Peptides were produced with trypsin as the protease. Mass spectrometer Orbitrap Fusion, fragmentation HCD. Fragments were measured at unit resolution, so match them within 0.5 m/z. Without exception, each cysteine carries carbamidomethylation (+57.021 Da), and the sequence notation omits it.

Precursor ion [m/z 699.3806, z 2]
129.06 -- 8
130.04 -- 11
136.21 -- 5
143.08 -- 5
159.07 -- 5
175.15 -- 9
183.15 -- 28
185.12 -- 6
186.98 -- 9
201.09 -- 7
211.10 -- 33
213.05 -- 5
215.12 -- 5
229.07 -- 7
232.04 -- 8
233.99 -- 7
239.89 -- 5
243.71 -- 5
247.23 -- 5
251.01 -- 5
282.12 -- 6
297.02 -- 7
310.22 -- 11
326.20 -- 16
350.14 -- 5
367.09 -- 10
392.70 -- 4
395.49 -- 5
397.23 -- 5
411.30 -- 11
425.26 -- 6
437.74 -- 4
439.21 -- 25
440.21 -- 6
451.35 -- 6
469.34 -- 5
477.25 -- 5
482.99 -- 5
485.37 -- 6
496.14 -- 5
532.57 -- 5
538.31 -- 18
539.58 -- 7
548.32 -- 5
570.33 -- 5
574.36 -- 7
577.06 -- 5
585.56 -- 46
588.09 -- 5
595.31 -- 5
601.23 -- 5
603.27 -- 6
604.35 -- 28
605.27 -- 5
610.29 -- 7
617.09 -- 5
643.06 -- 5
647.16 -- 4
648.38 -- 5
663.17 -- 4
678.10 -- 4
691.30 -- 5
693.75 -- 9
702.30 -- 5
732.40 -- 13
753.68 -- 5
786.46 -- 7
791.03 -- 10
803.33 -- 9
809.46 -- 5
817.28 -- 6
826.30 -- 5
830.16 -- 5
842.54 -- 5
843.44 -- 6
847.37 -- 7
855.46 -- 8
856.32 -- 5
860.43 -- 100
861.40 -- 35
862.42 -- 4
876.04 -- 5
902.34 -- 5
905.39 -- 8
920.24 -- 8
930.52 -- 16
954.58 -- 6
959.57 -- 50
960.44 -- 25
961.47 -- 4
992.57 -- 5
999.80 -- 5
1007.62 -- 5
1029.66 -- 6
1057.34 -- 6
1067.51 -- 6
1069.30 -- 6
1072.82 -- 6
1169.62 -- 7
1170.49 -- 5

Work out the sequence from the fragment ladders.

At charge 2+, a precursor m/z of 699.3806 gives a neutral mass of 1396.747 Da.

y series read C-terminus first; origin at water plus a proton (19.018):
y1 175.15: +156.13 = R
y2 232.04: +56.89 = G
y 604.35: +372.31 = perhaps W + W
y 732.40: +128.05 = K/Q
y 803.33: +70.93 = A
y 860.43: +57.10 = G
y 959.57: +99.14 = V
y 1169.62: +210.05 = possibly L/I + P
Final y -> MH+: 228.13 = possibly D + L/I, or E + V, or M + P, or N + N

b ladder as read from the N-terminus, with a proton (1.007) as the base:
b2 229.07: +228.06 = possibly D + L/I, or E + V, or M + P, or N + N
b3 326.20: +97.13 = P
b4 439.21: +113.01 = L/I
b5 538.31: +99.10 = V
b6 595.31: +57.00 = G

Together the steps give <228.06>PLVGA(K/Q)<372.31>GR, with each open stretch written as its mass. L stands for leucine or isoleucine, which have the same mass.

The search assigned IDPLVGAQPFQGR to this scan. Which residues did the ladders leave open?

The gap of 228.06 is ID, calculated 228.111.
The gap of 372.31 is PFQ, calculated 372.180.
Total: 1396.746 Da calculated, 1396.747 Da from the precursor.

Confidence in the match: confident, 99%
Ions assigned: y1 +R 175.15; y2 +G 232.04; y5 +PFQ 604.35; y6 +Q 732.40; y6++ 367.09; y7 +A 803.33; y8 +G 860.43; y9 +V 959.57; y11 +PL 1169.62; y11++ 585.56; b2 +ID 229.07; b3 +P 326.20; b4 +L 439.21; b5 +V 538.31; b6 +G 595.31; y2-NH3 215.12; y8-NH3 843.44; b2-H2O 211.10; b7-H2O 648.38; a2 201.09; a4 411.30; b4 isotope 440.21; y5 isotope 605.27; y8 isotope 861.40; y9 isotope 960.44; y11 isotope 1170.49